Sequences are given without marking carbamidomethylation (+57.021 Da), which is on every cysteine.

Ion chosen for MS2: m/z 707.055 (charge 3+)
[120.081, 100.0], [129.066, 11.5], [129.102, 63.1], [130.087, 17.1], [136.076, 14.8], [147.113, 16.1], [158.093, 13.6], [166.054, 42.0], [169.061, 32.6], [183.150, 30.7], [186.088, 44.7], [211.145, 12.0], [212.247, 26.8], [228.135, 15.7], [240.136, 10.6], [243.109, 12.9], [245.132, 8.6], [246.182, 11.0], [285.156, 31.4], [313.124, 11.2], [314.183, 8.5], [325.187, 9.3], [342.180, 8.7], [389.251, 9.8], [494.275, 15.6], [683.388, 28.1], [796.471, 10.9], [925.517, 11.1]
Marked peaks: y1 (147.113), y3 (389.251), y5 (683.388), y6 (796.471), b2 (186.088), b3 (243.109), b4 (342.180), y1-H2O (129.102), y1-NH3 (130.087), b2-NH3 (169.061), a2 (158.093), a4 (314.183), internal PL-CO (183.150), internal PL (211.145), internal IN (228.135), internal QGV (285.156), internal INP (325.187), imm. F (120.081)
Proposed sequence: GQGVINPLSSEAVALFFNKK, 90%
Modifications: none
Theoretical neutral mass: 2118.1473 Da
Explained intensity: 74%
Source protein: Scleritin (I1VRM5)
Observed mass: 2118.143 Da
Termini: one end was not made by the enzyme
Order taken from the database: G1-Q2, I5-A14, N18-K19

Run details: The sample is from Corallium rubrum. Conditions of this sample: material: sclerites; extract: insoluble organic matrix (acetic acid insoluble); setting: aquarium-cultured colonies, 18 °C seawater. Protease used: trypsin. Acquired on Q Exactive HF.